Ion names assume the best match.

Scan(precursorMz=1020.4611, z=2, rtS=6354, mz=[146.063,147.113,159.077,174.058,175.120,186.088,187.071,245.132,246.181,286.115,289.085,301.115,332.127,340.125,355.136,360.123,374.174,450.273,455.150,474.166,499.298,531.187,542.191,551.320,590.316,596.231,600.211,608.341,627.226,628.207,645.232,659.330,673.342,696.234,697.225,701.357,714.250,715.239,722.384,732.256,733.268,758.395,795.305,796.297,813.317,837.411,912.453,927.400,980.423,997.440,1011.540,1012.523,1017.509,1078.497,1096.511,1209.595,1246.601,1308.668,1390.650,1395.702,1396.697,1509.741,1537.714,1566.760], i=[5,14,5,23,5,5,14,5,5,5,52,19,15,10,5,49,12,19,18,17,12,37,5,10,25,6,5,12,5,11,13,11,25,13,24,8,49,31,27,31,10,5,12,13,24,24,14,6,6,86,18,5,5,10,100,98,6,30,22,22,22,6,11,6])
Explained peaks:
- y1 +K, 147.113
- y2 +V, 246.181
- y4 +GF, 450.273
- y5 +T, 551.320
- y6 +G, 608.341
- y7 +N, 722.384
- y8 +D, 837.411
- y9 +C(cam), 997.440
- y10 +V, 1096.511
- y11 +I, 1209.595
- y12 +V, 1308.668
- y13 +S, 1395.702
- y14 +N, 1509.741
- y15 +G, 1566.760
- b1 +(ac)-M, 174.058
- b2 +D, 289.085
- b3 +A, 360.123
- b4 +N, 474.166
- b5 +G, 531.187
- b6 +N, 645.232
- b7 +S, 732.256
- y9-NH3, 980.423
- y10-H2O, 1078.497
- b6-H2O, 627.226
- b6-NH3, 628.207
- b7-H2O, 714.250
- b7-NH3, 715.239
- b8-H2O, 813.317
- a1, 146.063
- a3, 332.127
- internal-GT, 159.077
- internal-AN, 186.088
- internal-DA, 187.071
- internal-NGN, 286.115
- internal-DAN, 301.115
- y13 iso1, 1396.697
Candidates: {"(ac)-MDANGNSVIVC(cam)DNGTGFVK": "confident"}
Precursor mass error: -0.6 ppm
Matched intensity: 74%
Bond coverage: 17 of 18
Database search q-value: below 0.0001
From protein: Uncharacterized protein (NEMVEDRAFT_v1g186733, A7S7W1)
Location: 1-19
Species: Nematostella vectensis
Precursor neutral mass: 2038.908 Da
Residues the ladder does not order: G16-F17

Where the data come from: Taxonomy: Nematostella vectensis. Protein digestion was performed with trypsin. How were the spectra acquired? On Q Exactive, using HCD.